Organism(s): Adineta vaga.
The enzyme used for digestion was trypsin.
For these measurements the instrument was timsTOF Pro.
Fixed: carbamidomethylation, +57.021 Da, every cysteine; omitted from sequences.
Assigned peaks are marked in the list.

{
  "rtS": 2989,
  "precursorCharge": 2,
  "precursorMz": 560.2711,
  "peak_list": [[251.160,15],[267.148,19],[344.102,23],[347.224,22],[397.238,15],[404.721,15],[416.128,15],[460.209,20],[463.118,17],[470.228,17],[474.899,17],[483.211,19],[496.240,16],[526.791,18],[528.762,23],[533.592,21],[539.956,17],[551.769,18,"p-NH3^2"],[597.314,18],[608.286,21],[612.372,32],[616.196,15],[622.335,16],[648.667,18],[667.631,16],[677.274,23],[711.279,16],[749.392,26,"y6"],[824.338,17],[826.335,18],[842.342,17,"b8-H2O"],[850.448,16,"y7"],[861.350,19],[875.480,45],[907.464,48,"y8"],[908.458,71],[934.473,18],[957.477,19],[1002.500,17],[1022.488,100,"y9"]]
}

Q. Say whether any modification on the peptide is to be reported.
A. No modifications to list.

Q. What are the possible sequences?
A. PDGTCELSIK
Conf.: 99%